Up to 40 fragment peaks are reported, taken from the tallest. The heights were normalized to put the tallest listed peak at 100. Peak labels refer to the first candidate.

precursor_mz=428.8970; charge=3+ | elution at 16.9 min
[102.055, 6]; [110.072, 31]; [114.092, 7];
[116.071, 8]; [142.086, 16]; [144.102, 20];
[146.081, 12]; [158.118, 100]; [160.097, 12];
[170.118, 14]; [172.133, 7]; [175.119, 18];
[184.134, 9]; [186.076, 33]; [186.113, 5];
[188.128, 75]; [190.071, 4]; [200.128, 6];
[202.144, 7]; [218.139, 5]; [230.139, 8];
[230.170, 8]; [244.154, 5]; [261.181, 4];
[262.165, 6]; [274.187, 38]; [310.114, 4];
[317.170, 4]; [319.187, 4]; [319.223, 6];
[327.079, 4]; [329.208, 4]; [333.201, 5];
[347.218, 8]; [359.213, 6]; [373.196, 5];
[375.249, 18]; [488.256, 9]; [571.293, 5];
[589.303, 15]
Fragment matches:
mz,ion
274.187,y2
110.072,H immonium
175.119,y1
589.303,b3
488.256,b2
230.170,whole tag
102.055,E immonium
359.213,b1
571.293,b3-H2O
310.114,int. HGD
Best candidate: (tmt)-EETIHGDVR (confidence 98%)
Mods: a TMT 6/10/11-plex tag on the N-terminus
Chemical formula: C51[13C]4H90N15[15N]O19
Calculated mass: 1283.6673 Da
Precursor error: +1.5 ppm
Share of listed intensity explained: 25%
Bond coverage: 5 of 8
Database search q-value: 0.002
Source protein: Xin actin-binding repeat-containing protein 2 (Xirp2, Q4U4S6)
Residues: 1112-1120
Taxon: Mus musculus
Neutral mass: 1283.669 Da
Order not shown by the fragments: I4-D7

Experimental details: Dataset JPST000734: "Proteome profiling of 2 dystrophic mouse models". Taxon: Mus musculus. Conditions of this sample: strain: C57BL/6 background; material: tibialis anterior muscle; health: mixed: healthy and Duchenne muscular dystrophy models; time: 80 weeks of age; multiplexed genotypes: wild type, mdx, mdx52 (3 mice each); fraction: IEF fraction 48. enzyme=trypsin. Mass spectrometer: Q Exactive. Fragmentation method: HCD.